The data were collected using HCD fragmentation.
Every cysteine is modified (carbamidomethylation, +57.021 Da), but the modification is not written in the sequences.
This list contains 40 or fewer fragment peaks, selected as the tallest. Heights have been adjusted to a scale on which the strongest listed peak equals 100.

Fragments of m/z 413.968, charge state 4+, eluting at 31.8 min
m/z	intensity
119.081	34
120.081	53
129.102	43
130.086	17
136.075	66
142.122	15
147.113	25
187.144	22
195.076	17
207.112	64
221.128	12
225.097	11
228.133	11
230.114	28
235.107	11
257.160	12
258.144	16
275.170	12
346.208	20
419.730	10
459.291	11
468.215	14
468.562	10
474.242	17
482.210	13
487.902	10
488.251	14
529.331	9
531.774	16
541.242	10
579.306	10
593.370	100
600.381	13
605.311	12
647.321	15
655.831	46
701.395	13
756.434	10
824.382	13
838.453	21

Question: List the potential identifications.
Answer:
  ITQTFSHHNQLAQK [0.99]

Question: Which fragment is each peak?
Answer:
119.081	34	?
120.081	53	Imm-F
129.102	43	y1-H2O
130.086	17	y1-NH3
136.075	66	?
142.122	15	?
147.113	25	y1
187.144	22	a2
195.076	17	?
207.112	64	?
221.128	12	?
225.097	11	?
228.133	11	?
230.114	28	?
235.107	11	?
257.160	12	y2-H2O
258.144	16	y2-NH3
275.170	12	y2
346.208	20	y3
419.730	10	y7++
459.291	11	y4
468.215	14	b8-NH3++
468.562	10	?
474.242	17	?
482.210	13	?
487.902	10	?
488.251	14	?
529.331	9	?
531.774	16	y9++
541.242	10	?
579.306	10	?
593.370	100	?
600.381	13	?
605.311	12	y10++
647.321	15	y11-NH3++
655.831	46	y11++
701.395	13	y6
756.434	10	?
824.382	13	?
838.453	21	y7

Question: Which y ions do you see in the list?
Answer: y1, y2, y3, y4, y6, y7, y9, y10 and y11.

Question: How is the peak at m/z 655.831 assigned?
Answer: The ion at m/z 655.831 is y11++, corresponding to the last 11 residues (TFSHHNQLAQK), charge 2+.

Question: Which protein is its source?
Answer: Nuclear migration protein nudC (NUDC, Q9Y266), residues 55 to 68.